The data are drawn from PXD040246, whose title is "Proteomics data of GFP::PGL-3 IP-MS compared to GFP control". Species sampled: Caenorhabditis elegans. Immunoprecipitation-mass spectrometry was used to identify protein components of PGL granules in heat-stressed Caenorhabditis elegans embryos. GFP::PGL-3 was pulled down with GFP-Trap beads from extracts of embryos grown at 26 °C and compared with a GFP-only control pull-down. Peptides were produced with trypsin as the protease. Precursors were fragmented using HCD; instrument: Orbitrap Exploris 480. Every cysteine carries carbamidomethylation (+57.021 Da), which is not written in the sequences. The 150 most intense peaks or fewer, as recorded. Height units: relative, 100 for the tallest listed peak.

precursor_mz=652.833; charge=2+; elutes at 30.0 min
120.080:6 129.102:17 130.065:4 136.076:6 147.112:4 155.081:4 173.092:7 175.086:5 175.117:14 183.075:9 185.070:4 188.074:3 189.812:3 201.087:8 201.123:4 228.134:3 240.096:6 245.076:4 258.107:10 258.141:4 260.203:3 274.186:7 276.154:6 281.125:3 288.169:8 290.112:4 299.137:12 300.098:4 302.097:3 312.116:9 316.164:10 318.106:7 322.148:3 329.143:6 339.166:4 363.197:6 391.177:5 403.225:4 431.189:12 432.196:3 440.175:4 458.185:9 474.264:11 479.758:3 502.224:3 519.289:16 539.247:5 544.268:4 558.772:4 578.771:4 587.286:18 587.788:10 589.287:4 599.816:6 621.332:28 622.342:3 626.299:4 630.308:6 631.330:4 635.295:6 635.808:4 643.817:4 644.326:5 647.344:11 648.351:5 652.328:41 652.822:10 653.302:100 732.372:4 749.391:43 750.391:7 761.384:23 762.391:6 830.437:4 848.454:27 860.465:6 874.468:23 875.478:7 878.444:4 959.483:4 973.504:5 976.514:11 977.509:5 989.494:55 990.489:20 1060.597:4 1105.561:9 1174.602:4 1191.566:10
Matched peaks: 175.117 [y1+] | 363.197 [y3+] | 519.289 [y5+] | 647.344 [y6+] | 761.384 [y7+] | 874.468 [y8+] | 989.494 [y9+] | 1191.566 [y10+] | 316.164 [b2+] | 431.189 [b3+] | 544.268 [b4+] | 587.286 [y10-H2O++] | 288.169 [a2+] | 643.817 [prec-H2O++] | 432.196 [b3+ iso1] | 587.788 [y10-H2O++ iso1] | 648.351 [y6+ iso1] | 762.391 [y7+ iso1] | 875.478 [y8+ iso1] | 990.489 [y9+ iso1]
Leading candidate: LW(ox)DLNQGVSTR, probable
Modified residues: oxidation on W2 | Monoisotopic mass: 1303.6521 Da | Explained intensity: 31% | Protein's organism: Caenorhabditis elegans